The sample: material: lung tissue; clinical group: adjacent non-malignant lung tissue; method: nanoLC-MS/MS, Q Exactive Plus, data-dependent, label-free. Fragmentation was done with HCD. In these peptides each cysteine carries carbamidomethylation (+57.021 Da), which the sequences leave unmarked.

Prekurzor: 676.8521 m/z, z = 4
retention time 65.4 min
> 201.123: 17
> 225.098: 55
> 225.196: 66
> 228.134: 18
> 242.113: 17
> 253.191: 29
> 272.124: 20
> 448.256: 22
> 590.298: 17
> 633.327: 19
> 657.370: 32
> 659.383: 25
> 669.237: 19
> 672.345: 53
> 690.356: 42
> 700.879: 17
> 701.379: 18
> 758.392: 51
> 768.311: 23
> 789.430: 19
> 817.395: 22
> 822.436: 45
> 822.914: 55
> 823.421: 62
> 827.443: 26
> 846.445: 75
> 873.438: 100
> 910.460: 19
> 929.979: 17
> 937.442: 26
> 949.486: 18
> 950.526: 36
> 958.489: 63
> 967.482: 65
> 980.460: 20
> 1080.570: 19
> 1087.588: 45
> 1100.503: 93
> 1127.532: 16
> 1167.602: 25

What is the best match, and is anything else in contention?
SHPPIGTVGLTEDEAIHKYGIENVK
P(correct): 99%

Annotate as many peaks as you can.
822.44 is y7+, 950.53 is y8+, 1087.59 is y9+, 700.88 is y12++, 758.39 is y13++, 822.91 is y14++, 873.44 is y15++, 929.98 is y16++, 958.49 is y17++, 672.35 is y18+++, 827.44 is y23+++, 225.10 is b2+, 690.36 is b7+, 789.43 is b8+, 846.45 is b9+, 949.49 is y17-H2O++, 201.12 is internal TV, 701.38 is y12++ M+1, 823.42 is y14++ M+1

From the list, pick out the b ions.
b2, b7, b8 and b9.

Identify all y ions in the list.
y7, y8, y9, y12, y13, y14, y15, y16, y17, y18 and y23.